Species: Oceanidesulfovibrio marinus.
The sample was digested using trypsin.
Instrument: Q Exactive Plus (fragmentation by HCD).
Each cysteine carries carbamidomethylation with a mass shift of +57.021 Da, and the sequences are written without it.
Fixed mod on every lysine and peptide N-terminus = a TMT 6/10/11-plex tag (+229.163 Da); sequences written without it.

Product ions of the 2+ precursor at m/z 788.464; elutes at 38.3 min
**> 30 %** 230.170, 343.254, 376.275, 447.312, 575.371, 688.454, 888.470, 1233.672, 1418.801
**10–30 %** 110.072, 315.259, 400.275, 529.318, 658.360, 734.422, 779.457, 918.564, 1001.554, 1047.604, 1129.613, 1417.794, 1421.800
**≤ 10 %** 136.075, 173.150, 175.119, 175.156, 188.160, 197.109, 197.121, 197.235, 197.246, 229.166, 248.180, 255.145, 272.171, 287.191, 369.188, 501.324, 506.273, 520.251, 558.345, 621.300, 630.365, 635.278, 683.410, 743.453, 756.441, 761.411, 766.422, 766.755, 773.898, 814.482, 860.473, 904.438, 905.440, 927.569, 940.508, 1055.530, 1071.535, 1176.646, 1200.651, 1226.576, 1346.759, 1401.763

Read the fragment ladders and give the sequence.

Neutral mass 1574.913 Da (precursor m/z 788.464, 2+).

y series read C-terminus first; origin at water plus a proton (19.018):
y1 376.275: +357.257 = K(+229.16)
y2 447.312: +71.037 = A
y3 575.371: +128.059 = Q
y4 688.454: +113.083 = L/I
y6 918.564: +230.110 = a gap that could be E + T, or M + V
y7 1047.604: +129.040 = E
y8 1176.646: +129.042 = E
y9 1233.672: +57.026 = G
Last y -> MH+ (whole peptide): 342.25 = L/I with the terminal +229.16

The b-ion series, read from the N-terminus, with a start of 1.007 (one proton):
b1 343.254: +342.247 = L/I with the terminal +229.16
b2 400.275: +57.021 = G
b3 529.318: +129.043 = E
b4 658.360: +129.042 = E
b6 888.470: +230.110 = a gap that could be E + T, or M + V
b7 1001.554: +113.084 = L/I
b8 1129.613: +128.059 = Q
b9 1200.651: +71.038 = A
Spacing between the final b ion and MH+ minus water: 357.26 = K(+229.16)

These steps get as far as LGEE(230.110 Da)LQAK, leaving the gaps open. L = Leu or Ile.

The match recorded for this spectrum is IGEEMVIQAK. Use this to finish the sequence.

The gap of 230.110 is MV, calculated 230.109.
The peptide's calculated mass is 1574.911 Da.

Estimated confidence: 99%
Assigned peaks: y1 (376.275), y2 (447.312), y3 (575.371), y4 (688.454), y6 (918.564), y7 (1047.604), y8 (1176.646), y9 (1233.672), b1 (343.254), b2 (400.275), b3 (529.318), b4 (658.360), b6 (888.470), b7 (1001.554), b8 (1129.613), b9 (1200.651), y3-17 (558.345), a1 (315.259), a3 (501.324), a6 (860.473), parent-18^2+ (779.457), tag ion (230.170)
Another precursor seems to contribute: GLETIALHAGYTPDSETLSR (3+, m/z 787.42): y1 (175.119), b4 (630.365), b5 (743.453), b6 (814.482), y8 (904.438), b7 (927.569)